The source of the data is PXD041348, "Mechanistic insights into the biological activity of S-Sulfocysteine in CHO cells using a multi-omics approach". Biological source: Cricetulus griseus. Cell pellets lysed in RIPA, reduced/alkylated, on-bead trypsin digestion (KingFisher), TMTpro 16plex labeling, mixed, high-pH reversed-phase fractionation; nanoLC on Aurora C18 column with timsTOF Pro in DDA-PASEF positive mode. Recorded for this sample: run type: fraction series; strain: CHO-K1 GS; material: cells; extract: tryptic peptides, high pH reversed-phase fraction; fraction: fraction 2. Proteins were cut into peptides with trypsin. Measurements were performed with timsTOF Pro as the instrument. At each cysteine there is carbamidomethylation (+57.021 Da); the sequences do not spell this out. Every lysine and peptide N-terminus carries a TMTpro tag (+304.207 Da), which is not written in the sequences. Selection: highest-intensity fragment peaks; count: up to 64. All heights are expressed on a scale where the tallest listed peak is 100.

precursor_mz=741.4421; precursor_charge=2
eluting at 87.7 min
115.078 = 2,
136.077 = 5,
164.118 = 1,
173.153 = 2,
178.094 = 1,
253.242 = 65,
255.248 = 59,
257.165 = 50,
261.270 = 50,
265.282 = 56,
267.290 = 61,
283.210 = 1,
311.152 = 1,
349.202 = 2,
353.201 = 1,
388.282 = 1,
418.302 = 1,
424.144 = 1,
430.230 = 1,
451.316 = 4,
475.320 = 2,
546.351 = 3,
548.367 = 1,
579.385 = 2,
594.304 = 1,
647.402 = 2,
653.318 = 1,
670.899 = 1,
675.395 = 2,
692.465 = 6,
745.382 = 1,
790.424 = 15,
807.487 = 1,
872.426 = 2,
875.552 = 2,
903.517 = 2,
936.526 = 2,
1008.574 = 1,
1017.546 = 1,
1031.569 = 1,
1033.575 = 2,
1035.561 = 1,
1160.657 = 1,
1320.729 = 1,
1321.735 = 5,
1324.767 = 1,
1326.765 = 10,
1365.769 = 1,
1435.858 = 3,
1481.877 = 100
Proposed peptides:
#1 GLAEDIQK: 80%
#2 something else: 20%
Measured neutral mass: 1480.870 Da
Interpreted peaks:
y1 +K	451.316
y2 +Q	579.385
y3 +I	692.465
y4 +D	807.487
y5 +E	936.526
b2 +GL	475.320
b3 +A	546.351
b4 +E	675.395
b5 +D	790.424
b6 +I	903.517
b7 +Q	1031.569
a4	647.402
parent	1481.877